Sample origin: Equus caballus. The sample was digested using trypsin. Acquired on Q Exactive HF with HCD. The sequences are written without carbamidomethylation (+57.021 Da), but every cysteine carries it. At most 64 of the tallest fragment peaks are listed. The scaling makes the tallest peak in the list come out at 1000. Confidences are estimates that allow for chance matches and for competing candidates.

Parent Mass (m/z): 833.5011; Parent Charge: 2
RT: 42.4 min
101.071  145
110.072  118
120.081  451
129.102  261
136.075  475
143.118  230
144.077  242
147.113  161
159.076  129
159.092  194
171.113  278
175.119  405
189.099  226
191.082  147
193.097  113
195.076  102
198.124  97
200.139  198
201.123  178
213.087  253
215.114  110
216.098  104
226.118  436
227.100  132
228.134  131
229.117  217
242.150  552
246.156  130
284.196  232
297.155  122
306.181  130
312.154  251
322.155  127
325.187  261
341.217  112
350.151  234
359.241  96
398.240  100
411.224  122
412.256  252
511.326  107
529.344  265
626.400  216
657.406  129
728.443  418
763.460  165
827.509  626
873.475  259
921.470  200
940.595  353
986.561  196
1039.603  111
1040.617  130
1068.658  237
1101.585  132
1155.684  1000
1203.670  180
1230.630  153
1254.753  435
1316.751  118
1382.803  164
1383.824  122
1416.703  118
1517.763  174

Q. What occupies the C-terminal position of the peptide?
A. Arginine, i.e. R.

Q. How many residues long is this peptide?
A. A total of 16 residues.

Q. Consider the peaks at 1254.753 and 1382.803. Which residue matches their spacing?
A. The gap amounts to 128.050; the matching residue is glutamine (Q) at residue mass 128.059.

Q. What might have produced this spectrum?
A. AVIQVSQIVAQGLIAR
Probability correct: 99%

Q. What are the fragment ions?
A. 1155.684 y11, 827.509 y8, 1254.753 y12, 728.443 y7, 175.119 y1, 940.595 y9, 171.113 b2, 529.344 y5, 412.256 b4, 1068.658 y10, 284.196 b3, 143.118 a2, 1382.803 y13, 101.071 imm Q, 246.156 y2, 657.406 y6, 341.217 int(VIQ), 511.326 b5, 359.241 y3

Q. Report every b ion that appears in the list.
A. b2, b3, b4 and b5.

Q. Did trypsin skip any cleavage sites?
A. No, none.

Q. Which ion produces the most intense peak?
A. That's y11 at m/z 1155.684, in other words the last 11 residues (SQIVAQGLIAR), charge 1+.